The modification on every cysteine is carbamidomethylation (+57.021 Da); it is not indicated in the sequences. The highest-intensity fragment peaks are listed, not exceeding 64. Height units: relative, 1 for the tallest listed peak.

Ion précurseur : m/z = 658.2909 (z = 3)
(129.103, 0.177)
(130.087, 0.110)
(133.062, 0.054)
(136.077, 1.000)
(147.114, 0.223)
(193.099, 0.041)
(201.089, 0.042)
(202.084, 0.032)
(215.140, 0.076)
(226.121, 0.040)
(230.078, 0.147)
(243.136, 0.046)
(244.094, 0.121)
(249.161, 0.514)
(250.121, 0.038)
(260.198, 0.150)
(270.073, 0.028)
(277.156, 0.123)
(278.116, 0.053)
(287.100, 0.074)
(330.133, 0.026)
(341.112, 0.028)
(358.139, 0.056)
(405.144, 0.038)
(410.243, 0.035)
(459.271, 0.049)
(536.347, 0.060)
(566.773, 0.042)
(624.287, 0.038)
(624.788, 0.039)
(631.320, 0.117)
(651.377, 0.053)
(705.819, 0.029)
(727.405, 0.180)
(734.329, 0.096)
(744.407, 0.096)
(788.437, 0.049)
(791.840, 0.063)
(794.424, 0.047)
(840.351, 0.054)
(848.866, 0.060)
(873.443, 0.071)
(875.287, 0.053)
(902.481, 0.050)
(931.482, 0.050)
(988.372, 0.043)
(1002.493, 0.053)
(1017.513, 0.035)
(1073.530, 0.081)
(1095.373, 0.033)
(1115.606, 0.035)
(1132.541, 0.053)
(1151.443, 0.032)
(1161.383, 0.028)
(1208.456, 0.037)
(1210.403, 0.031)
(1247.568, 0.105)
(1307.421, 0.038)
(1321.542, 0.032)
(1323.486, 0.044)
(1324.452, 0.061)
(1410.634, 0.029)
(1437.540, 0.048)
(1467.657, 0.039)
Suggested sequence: LYNDGYDDDNHDYIIK
Match confidence: 99%
Runners-up: none
Chemical formula: C87H121N21O32
Calculated mass: 1971.8487 Da
Mass error: +1.1 ppm
Cleavages seen: 13 of 15
Source protein: dual-specificity kinase (LOC113495965, A0A7E5VR02)
Location: 141-156
Taxon: Trichoplusia ni
Fragment annotation: y1-18 at 129.103; y1-17 at 130.087; imm Y at 136.077; y1 at 147.114; int ND-28 at 202.084; int ND at 230.078; a2 at 249.161; int YN-28 at 250.121; y2 at 260.198; b2 at 277.156; int YN at 278.116; int NDG at 287.100; y4 at 536.347; y9^2 at 566.773; y10^2 at 624.287; y10^2 isotope at 624.788; y5 at 651.377; y11^2 at 705.819; y12^2 at 734.329; y6 at 788.437; y13^2 at 791.840; y14-17^2 at 840.351; y14^2 at 848.866; y7 at 902.481; y8 at 1017.513; y9 at 1132.541; y10 at 1247.568; y11 at 1410.634; b12 at 1437.540; y12 at 1467.657

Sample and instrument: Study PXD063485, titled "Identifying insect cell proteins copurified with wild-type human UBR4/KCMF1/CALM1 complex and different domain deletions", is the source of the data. The sample comes from Trichoplusia ni. Recorded for this sample: strain: High Five cells; material: purified recombinant human UBR4/KCMF1/CALM1 complex with copurified insect proteins; extract: HisTrap affinity and size-exclusion purification. Digestion of the proteins employed trypsin. The instrument in this experiment was Orbitrap Exploris 480; ions were fragmented by HCD.